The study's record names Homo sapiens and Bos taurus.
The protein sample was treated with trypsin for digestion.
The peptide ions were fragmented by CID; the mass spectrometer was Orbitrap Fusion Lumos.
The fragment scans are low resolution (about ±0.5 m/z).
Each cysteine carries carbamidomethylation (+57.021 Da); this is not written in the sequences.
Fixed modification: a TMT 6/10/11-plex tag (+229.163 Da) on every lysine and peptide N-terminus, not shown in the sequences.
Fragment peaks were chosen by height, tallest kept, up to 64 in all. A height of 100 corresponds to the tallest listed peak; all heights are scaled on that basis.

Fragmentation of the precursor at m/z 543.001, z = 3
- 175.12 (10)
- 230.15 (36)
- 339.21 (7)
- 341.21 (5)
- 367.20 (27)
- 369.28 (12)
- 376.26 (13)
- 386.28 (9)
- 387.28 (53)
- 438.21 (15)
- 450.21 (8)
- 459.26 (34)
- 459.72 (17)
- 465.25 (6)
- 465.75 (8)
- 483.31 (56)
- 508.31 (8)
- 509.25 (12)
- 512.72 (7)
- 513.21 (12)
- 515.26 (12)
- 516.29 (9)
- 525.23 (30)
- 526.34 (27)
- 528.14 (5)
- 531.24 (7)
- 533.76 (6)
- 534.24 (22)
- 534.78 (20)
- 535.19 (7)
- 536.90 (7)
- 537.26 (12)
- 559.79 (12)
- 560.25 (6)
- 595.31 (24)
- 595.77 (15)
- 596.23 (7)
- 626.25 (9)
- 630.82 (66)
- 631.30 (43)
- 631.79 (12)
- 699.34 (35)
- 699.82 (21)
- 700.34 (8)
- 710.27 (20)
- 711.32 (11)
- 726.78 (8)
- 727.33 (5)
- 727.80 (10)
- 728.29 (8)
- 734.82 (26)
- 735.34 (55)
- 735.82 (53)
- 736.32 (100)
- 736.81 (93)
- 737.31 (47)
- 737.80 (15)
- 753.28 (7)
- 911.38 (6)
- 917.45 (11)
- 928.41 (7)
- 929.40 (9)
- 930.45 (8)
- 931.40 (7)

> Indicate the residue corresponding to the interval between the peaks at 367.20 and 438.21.
Spacing 71.01 -> alanine (A), residue mass 71.04.

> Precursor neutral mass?
Using (m/z − 1.00728) × 3, the mass is 1625.981 Da.

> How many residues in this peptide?
Length: 9 residues.

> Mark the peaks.
mz,ion
376.26,y1
917.45,y4
459.26,y4^2+
559.79,y6^2+
595.31,y7^2+
630.82,y8^2+
367.20,b1
438.21,b2
509.25,b3
710.27,b5
626.25,b8^2+
339.21,a1
537.26,p-18^3+
711.32,b5 13C

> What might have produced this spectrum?
HAASNPSKK
Estimated confidence: secure
Other contenders: n/a